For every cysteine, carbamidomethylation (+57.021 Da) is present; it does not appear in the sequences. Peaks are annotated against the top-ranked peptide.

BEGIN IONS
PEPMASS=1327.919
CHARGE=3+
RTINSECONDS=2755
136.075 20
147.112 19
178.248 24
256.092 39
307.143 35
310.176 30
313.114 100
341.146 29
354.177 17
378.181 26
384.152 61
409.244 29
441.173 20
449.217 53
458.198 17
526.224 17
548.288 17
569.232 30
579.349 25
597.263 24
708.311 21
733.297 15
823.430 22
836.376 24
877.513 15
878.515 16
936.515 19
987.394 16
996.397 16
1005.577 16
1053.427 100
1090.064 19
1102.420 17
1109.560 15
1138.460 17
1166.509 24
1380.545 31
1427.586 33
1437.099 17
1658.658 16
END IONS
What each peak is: 147.112 -> y(1) +K, 307.143 -> y(2) +C, 378.181 -> y(3) +A, 449.217 -> y(4) +A, 548.288 -> y(5) +V, 708.311 -> y(6) +C, 836.376 -> y(8) +GA, 996.397 -> y(9) +C, 1053.427 -> y(10) +G, 1166.509 -> y(11) +I, 1427.586 -> y(13) +TC, 1658.658 -> y(15) +CA, 1380.545 -> y(25)^2+, 1437.099 -> y(26)^2+ +I, 1109.560 -> b(11), 341.146 -> int(PQD), 354.177 -> int(QPQ), 526.224 -> int(PQDAN), 597.263 -> int(PQDANA)
Sequence: TGQPQDANAILIPKEDADEAMDCATCIGCGACVAACK
Probability: 0.90
Alternative assignments: none close
Molecular formula: C159H261N47O60S6
Calculated monoisotopic mass: 3980.7141 Da
Intensity explained: 49%
Measured neutral mass: 3980.735 Da
Order not fixed by the main ion series: T1-L11, P13-D22, C23-A24, T25-C26, G30-A31

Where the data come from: Sample source (organism): Prevotella intermedia ATCC 25611 = DSM 20706. Recorded for this sample: strain: ATCC 25611. Cleaved with trypsin. Spectra were acquired on Orbitrap Fusion Lumos.